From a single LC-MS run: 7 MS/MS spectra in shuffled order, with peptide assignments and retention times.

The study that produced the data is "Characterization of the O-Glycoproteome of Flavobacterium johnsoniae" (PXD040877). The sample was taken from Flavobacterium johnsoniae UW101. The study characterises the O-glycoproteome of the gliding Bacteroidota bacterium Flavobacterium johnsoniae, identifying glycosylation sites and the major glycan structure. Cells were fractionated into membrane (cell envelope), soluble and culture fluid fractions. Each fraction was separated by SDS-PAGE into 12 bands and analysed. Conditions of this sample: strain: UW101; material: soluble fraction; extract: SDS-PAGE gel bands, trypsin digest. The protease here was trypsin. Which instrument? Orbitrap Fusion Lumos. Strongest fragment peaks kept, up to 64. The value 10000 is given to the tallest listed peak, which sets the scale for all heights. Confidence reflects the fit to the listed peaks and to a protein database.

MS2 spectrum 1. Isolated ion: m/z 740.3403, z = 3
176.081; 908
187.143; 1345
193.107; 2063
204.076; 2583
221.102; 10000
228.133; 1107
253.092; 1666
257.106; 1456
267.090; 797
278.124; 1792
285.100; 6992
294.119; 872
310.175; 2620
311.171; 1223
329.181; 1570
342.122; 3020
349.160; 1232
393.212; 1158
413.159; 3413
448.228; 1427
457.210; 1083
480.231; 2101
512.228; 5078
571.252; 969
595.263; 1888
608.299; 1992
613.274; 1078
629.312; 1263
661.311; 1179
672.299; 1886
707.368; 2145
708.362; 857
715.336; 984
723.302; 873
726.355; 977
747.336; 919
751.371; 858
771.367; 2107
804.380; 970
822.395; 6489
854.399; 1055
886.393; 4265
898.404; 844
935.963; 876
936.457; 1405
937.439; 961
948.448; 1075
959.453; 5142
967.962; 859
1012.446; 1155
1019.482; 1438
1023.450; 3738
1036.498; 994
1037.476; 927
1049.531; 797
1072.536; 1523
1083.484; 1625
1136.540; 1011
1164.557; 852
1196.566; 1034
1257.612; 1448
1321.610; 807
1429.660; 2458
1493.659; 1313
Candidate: M(ox)HGAVTLGDGGALHDVTNM(ox)YK (near certain, 99%)
Labelled peaks:
176.081; 908 unknown
187.143; 1345 unknown
193.107; 2063 unknown
204.076; 2583 unknown
221.102; 10000 b2-CH4SO
228.133; 1107 internal GAV
253.092; 1666 internal HD
257.106; 1456 a2
267.090; 797 b2-H2O
278.124; 1792 b3-CH4SO
285.100; 6992 b2
294.119; 872 unknown
310.175; 2620 y2
311.171; 1223 unknown
329.181; 1570 internal GAVT
342.122; 3020 b3
349.160; 1232 b4-CH4SO
393.212; 1158 y3-CH4SO
413.159; 3413 b4
448.228; 1427 b5-CH4SO
457.210; 1083 y3
480.231; 2101 unknown
512.228; 5078 b5
571.252; 969 y4
595.263; 1888 b6-H2O
608.299; 1992 y5-CH4SO
613.274; 1078 b6
629.312; 1263 y12-CH4SO^2
661.311; 1179 y12^2
672.299; 1886 y5
707.368; 2145 y6-CH4SO
708.362; 857 unknown
715.336; 984 y14-CH4SO^2
723.302; 873 unknown
726.355; 977 b7
747.336; 919 y14^2
751.371; 858 unknown
771.367; 2107 y6
804.380; 970 unknown
822.395; 6489 y7-CH4SO
854.399; 1055 y16^2
886.393; 4265 y7
898.404; 844 b9
935.963; 876 y19-CH4SO^2
936.457; 1405 y19-CH4SO^2 M+1
937.439; 961 unknown
948.448; 1075 b11-CH4SO
959.453; 5142 y19-NH3^2
967.962; 859 y19^2
1012.446; 1155 b11
1019.482; 1438 b12-CH4SO
1023.450; 3738 y8
1036.498; 994 y20^2
1037.476; 927 unknown
1049.531; 797 unknown
1072.536; 1523 y9-CH4SO
1083.484; 1625 b12
1136.540; 1011 y9
1164.557; 852 unknown
1196.566; 1034 b13
1257.612; 1448 y12-CH4SO
1321.610; 807 y12
1429.660; 2458 y14-CH4SO
1493.659; 1313 y14
Elution time: 27.9 minutes

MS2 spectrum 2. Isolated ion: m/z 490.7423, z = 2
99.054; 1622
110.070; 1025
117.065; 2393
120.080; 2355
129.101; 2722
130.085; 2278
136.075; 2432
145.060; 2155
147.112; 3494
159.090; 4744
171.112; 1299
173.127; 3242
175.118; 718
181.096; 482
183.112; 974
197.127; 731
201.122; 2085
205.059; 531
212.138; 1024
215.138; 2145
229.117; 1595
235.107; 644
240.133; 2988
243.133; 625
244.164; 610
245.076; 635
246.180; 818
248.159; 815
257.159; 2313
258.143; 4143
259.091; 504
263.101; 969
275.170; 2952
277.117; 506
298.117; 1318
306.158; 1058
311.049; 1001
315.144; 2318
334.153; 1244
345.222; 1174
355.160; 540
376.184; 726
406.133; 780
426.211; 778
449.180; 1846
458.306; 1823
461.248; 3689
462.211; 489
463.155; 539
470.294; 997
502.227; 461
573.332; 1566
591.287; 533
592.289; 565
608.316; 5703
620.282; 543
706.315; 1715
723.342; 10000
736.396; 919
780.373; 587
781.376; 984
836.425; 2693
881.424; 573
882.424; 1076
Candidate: GSLDFWQK (near certain, 99%)
Labelled peaks:
99.054; 1622 unknown
110.070; 1025 unknown
117.065; 2393 a2
120.080; 2355 F immonium
129.101; 2722 y1-H2O
130.085; 2278 y1-NH3
136.075; 2432 unknown
145.060; 2155 b2
147.112; 3494 y1
159.090; 4744 W immonium
171.112; 1299 unknown
173.127; 3242 internal SL-CO
175.118; 718 unknown
181.096; 482 unknown
183.112; 974 internal SL-H2O
197.127; 731 unknown
201.122; 2085 internal SL
205.059; 531 unknown
212.138; 1024 unknown
215.138; 2145 unknown
229.117; 1595 internal LD
235.107; 644 internal DF-CO
240.133; 2988 b3-H2O
243.133; 625 unknown
244.164; 610 unknown
245.076; 635 unknown
246.180; 818 unknown
248.159; 815 unknown
257.159; 2313 y2-H2O
258.143; 4143 b3
259.091; 504 unknown
263.101; 969 internal DF
275.170; 2952 y2
277.117; 506 unknown
298.117; 1318 unknown
306.158; 1058 internal FW-CO
311.049; 1001 unknown
315.144; 2318 internal WQ
334.153; 1244 internal FW
345.222; 1174 unknown
355.160; 540 b4-H2O
376.184; 726 internal LDF
406.133; 780 unknown
426.211; 778 unknown
449.180; 1846 internal DFW
458.306; 1823 unknown
461.248; 3689 y3
462.211; 489 internal FWQ
463.155; 539 unknown
470.294; 997 unknown
502.227; 461 b5-H2O
573.332; 1566 unknown
591.287; 533 y4-NH3
592.289; 565 unknown
608.316; 5703 y4
620.282; 543 unknown
706.315; 1715 b6
723.342; 10000 y5
736.396; 919 unknown
780.373; 587 unknown
781.376; 984 unknown
836.425; 2693 y6
881.424; 573 unknown
882.424; 1076 unknown
Elution time: 33.8 minutes

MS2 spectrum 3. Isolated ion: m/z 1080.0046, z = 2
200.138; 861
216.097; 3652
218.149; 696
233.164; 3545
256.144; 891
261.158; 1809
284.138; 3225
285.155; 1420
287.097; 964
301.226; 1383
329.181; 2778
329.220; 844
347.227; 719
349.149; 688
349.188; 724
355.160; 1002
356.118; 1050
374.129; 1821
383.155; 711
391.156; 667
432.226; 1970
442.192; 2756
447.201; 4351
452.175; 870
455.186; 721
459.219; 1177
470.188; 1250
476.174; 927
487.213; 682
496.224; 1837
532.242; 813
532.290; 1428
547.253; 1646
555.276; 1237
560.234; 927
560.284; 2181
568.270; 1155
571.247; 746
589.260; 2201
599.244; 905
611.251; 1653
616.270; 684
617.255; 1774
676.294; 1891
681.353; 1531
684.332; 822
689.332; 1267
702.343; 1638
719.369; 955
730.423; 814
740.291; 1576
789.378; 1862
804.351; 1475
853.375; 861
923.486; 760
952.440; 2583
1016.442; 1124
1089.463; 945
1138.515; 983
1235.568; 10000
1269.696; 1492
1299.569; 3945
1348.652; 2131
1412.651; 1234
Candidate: FLSDNGILPWYIEDM(ox)MAK (very likely, 90%) / FLSDNGILPWYIEDMM(ox)AK (long shot, 10%)
Labelled peaks (first sequence):
200.138; 861 y2-H2O
216.097; 3652 unknown
218.149; 696 y2
233.164; 3545 a2
256.144; 891 unknown
261.158; 1809 b2
284.138; 3225 unknown
285.155; 1420 internal NGI
287.097; 964 internal DNG
301.226; 1383 unknown
329.181; 2778 unknown
329.220; 844 unknown
347.227; 719 unknown
349.149; 688 unknown
349.188; 724 y3
355.160; 1002 unknown
356.118; 1050 unknown
374.129; 1821 internal SDNG
383.155; 711 unknown
391.156; 667 unknown
432.226; 1970 y4-CH4SO
442.192; 2756 unknown
447.201; 4351 internal PWY
452.175; 870 unknown
455.186; 721 unknown
459.219; 1177 unknown
470.188; 1250 unknown
476.174; 927 unknown
487.213; 682 unknown
496.224; 1837 y4
532.242; 813 unknown
532.290; 1428 unknown
547.253; 1646 y5-CH4SO
555.276; 1237 unknown
560.234; 927 b5-NH3
560.284; 2181 internal LPWY
568.270; 1155 unknown
571.247; 746 unknown
589.260; 2201 unknown
599.244; 905 unknown
611.251; 1653 y5
616.270; 684 b6-H2O
617.255; 1774 b6-NH3
676.294; 1891 y6-CH4SO
681.353; 1531 unknown
684.332; 822 unknown
689.332; 1267 unknown
702.343; 1638 unknown
719.369; 955 unknown
730.423; 814 unknown
740.291; 1576 y6
789.378; 1862 y7-CH4SO
804.351; 1475 internal PWYIED
853.375; 861 y7
923.486; 760 unknown
952.440; 2583 y8-CH4SO
1016.442; 1124 y8
1089.463; 945 unknown
1138.515; 983 y9-CH4SO
1235.568; 10000 y10-CH4SO
1269.696; 1492 unknown
1299.569; 3945 y10
1348.652; 2131 y11-CH4SO
1412.651; 1234 y11
Elution time: 45.7 minutes

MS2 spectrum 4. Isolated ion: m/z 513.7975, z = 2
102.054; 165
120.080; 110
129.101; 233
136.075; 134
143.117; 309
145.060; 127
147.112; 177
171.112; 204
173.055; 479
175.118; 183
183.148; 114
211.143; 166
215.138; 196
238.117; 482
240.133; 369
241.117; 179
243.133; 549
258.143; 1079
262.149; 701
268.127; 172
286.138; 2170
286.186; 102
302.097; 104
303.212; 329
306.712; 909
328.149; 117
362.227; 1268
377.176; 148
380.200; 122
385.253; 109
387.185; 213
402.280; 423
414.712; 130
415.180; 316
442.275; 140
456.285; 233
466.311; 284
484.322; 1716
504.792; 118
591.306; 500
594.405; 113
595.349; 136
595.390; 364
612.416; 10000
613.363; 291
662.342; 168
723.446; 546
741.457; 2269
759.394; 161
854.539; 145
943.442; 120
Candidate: DGLEPIVRK (near certain, 99%)
Labelled peaks:
102.054; 165 E immonium
120.080; 110 unknown
129.101; 233 y1-H2O
136.075; 134 unknown
143.117; 309 internal GL-CO
145.060; 127 a2
147.112; 177 y1
171.112; 204 internal GL
173.055; 479 b2
175.118; 183 unknown
183.148; 114 internal PI-CO
211.143; 166 internal PI
215.138; 196 internal LE-CO
238.117; 482 unknown
240.133; 369 unknown
241.117; 179 unknown
243.133; 549 internal LE
258.143; 1079 a3
262.149; 701 unknown
268.127; 172 b3-H2O
286.138; 2170 b3
286.186; 102 y2-NH3
302.097; 104 unknown
303.212; 329 y2
306.712; 909 y5^2
328.149; 117 unknown
362.227; 1268 y6-H2O^2
377.176; 148 unknown
380.200; 122 unknown
385.253; 109 y3-NH3
387.185; 213 a4
402.280; 423 y3
414.712; 130 unknown
415.180; 316 b4
442.275; 140 unknown
456.285; 233 y8^2
466.311; 284 internal PIVR
484.322; 1716 unknown
504.792; 118 precursor-H2O^2
591.306; 500 unknown
594.405; 113 unknown
595.349; 136 unknown
595.390; 364 y5-NH3
612.416; 10000 y5
613.363; 291 unknown
662.342; 168 unknown
723.446; 546 y6-H2O
741.457; 2269 y6
759.394; 161 unknown
854.539; 145 y7
943.442; 120 unknown
Elution time: 24.9 minutes

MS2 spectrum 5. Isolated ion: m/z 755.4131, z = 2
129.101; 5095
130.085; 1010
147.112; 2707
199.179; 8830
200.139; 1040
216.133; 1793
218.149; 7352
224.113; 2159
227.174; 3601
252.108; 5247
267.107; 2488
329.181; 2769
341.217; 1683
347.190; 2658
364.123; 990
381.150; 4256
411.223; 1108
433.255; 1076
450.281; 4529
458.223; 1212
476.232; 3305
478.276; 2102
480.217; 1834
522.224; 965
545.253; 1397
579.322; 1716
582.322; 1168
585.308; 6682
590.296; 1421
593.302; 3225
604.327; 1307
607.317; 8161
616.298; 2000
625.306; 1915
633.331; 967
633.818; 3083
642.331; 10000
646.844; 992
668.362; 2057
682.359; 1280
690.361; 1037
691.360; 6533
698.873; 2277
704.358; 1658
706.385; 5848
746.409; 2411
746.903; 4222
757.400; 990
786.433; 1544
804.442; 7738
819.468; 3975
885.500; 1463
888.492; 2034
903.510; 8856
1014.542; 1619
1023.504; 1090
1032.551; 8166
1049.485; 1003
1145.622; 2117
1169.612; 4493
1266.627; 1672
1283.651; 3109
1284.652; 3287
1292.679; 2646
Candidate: LINHEVLSKEEAK (near certain, 99%)
Labelled peaks:
129.101; 5095 y1-H2O
130.085; 1010 y1-NH3
147.112; 2707 y1
199.179; 8830 a2
200.139; 1040 y2-H2O
216.133; 1793 internal SK
218.149; 7352 y2
224.113; 2159 internal NH-CO
227.174; 3601 b2
252.108; 5247 internal NH
267.107; 2488 internal HE
329.181; 2769 y3-H2O
341.217; 1683 b3
347.190; 2658 y3
364.123; 990 unknown
381.150; 4256 internal NHE
411.223; 1108 unknown
433.255; 1076 unknown
450.281; 4529 a4
458.223; 1212 y4-H2O
476.232; 3305 y4
478.276; 2102 b4
480.217; 1834 internal NHEV
522.224; 965 unknown
545.253; 1397 unknown
579.322; 1716 a5
582.322; 1168 b10^2
585.308; 6682 y10^2
590.296; 1421 b5-NH3
593.302; 3225 unknown
604.327; 1307 y5
607.317; 8161 b5
616.298; 2000 unknown
625.306; 1915 unknown
633.331; 967 y11-H2O^2
633.818; 3083 y11-NH3^2
642.331; 10000 y11^2
646.844; 992 b11^2
668.362; 2057 unknown
682.359; 1280 b12^2
690.361; 1037 y12-NH3^2
691.360; 6533 y6
698.873; 2277 y12^2
704.358; 1658 unknown
706.385; 5848 b6
746.409; 2411 precursor-H2O^2
746.903; 4222 precursor-NH3^2
757.400; 990 unknown
786.433; 1544 y7-H2O
804.442; 7738 y7
819.468; 3975 b7
885.500; 1463 y8-H2O
888.492; 2034 b8-H2O
903.510; 8856 y8
1014.542; 1619 y9-H2O
1023.504; 1090 unknown
1032.551; 8166 y9
1049.485; 1003 unknown
1145.622; 2117 b10-H2O
1169.612; 4493 y10
1266.627; 1672 y11-NH3
1283.651; 3109 y11
1284.652; 3287 y11 M+1
1292.679; 2646 b11
Elution time: 21.6 minutes

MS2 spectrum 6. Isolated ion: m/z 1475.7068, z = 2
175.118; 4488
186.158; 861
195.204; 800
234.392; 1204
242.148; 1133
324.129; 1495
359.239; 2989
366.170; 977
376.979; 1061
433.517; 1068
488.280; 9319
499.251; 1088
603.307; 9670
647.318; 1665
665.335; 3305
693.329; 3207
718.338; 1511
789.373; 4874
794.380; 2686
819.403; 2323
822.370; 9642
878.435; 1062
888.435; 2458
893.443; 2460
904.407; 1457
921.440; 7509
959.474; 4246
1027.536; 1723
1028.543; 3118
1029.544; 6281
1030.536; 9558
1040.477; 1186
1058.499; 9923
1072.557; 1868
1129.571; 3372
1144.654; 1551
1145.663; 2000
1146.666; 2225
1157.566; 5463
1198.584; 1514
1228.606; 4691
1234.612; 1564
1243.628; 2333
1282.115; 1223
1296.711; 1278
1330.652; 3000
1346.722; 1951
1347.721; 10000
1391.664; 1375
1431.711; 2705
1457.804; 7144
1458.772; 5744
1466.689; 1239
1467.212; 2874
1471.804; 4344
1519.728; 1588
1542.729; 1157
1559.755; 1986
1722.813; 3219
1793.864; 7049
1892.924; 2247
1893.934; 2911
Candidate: LQEQGHEVHVAYQTSGNIAVADDEALR (near certain, 99%)
Labelled peaks:
175.118; 4488 y1
186.158; 861 unknown
195.204; 800 unknown
234.392; 1204 unknown
242.148; 1133 b2
324.129; 1495 internal GHE
359.239; 2989 y3
366.170; 977 unknown
376.979; 1061 unknown
433.517; 1068 unknown
488.280; 9319 y4
499.251; 1088 b4
603.307; 9670 y5
647.318; 1665 unknown
665.335; 3305 a6
693.329; 3207 b6
718.338; 1511 y6
789.373; 4874 y7
794.380; 2686 a7
819.403; 2323 unknown
822.370; 9642 b7
878.435; 1062 unknown
888.435; 2458 y8
893.443; 2460 a8
904.407; 1457 b8-NH3
921.440; 7509 b8
959.474; 4246 y9
1027.536; 1723 unknown
1028.543; 3118 unknown
1029.544; 6281 unknown
1030.536; 9558 unknown
1040.477; 1186 b9-H2O
1058.499; 9923 b9
1072.557; 1868 y10
1129.571; 3372 a10
1144.654; 1551 unknown
1145.663; 2000 unknown
1146.666; 2225 unknown
1157.566; 5463 b10
1198.584; 1514 unknown
1228.606; 4691 b11
1234.612; 1564 unknown
1243.628; 2333 y12
1282.115; 1223 y24-NH3^2
1296.711; 1278 unknown
1330.652; 3000 y13
1346.722; 1951 unknown
1347.721; 10000 unknown
1391.664; 1375 b12
1431.711; 2705 y14
1457.804; 7144 unknown
1458.772; 5744 unknown
1466.689; 1239 precursor-H2O^2
1467.212; 2874 precursor-NH3^2
1471.804; 4344 unknown
1519.728; 1588 b13
1542.729; 1157 y15-NH3
1559.755; 1986 y15
1722.813; 3219 y16
1793.864; 7049 y17
1892.924; 2247 y18
1893.934; 2911 y18 M+1
Elution time: 29.4 minutes

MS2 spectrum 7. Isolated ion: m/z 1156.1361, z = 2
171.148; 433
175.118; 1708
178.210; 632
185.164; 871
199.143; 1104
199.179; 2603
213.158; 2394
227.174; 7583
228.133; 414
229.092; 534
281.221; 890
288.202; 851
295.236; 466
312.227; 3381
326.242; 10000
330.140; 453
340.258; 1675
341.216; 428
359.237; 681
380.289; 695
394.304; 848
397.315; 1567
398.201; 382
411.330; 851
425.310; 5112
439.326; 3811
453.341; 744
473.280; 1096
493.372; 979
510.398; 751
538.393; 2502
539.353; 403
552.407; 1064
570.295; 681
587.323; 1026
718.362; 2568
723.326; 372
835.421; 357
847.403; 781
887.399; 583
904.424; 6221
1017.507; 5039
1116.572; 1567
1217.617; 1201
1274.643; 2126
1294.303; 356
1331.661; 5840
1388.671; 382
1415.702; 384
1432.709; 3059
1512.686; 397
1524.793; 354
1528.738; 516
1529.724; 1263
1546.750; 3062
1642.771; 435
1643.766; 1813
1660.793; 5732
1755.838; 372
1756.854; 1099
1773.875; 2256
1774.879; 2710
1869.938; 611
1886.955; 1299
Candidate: ILVVLLNNTGGTVLGEMNNAIR (near certain, 99%)
Labelled peaks:
171.148; 433 internal VV-CO
175.118; 1708 y1
178.210; 632 unknown
185.164; 871 internal LV-CO
199.143; 1104 internal VV
199.179; 2603 a2
213.158; 2394 internal LV
227.174; 7583 b2
228.133; 414 internal LN
229.092; 534 internal NN
281.221; 890 unknown
288.202; 851 y2
295.236; 466 unknown
312.227; 3381 internal LVV
326.242; 10000 b3
330.140; 453 internal NNT
340.258; 1675 unknown
341.216; 428 internal LLN
359.237; 681 y3
380.289; 695 unknown
394.304; 848 unknown
397.315; 1567 a4
398.201; 382 unknown
411.330; 851 unknown
425.310; 5112 b4
439.326; 3811 unknown
453.341; 744 unknown
473.280; 1096 y4
493.372; 979 unknown
510.398; 751 a5
538.393; 2502 b5
539.353; 403 unknown
552.407; 1064 unknown
570.295; 681 y5-NH3
587.323; 1026 y5
718.362; 2568 y6
723.326; 372 unknown
835.421; 357 unknown
847.403; 781 y7
887.399; 583 y8-NH3
904.424; 6221 y8
1017.507; 5039 y9
1116.572; 1567 y10
1217.617; 1201 y11
1274.643; 2126 y12
1294.303; 356 unknown
1331.661; 5840 y13
1388.671; 382 unknown
1415.702; 384 unknown
1432.709; 3059 y14
1512.686; 397 unknown
1524.793; 354 unknown
1528.738; 516 y15-H2O
1529.724; 1263 y15-NH3
1546.750; 3062 y15
1642.771; 435 y16-H2O
1643.766; 1813 y16-NH3
1660.793; 5732 y16
1755.838; 372 unknown
1756.854; 1099 y17-NH3
1773.875; 2256 y17
1774.879; 2710 y17 M+1
1869.938; 611 y18-NH3
1886.955; 1299 y18
Elution time: 45.1 minutes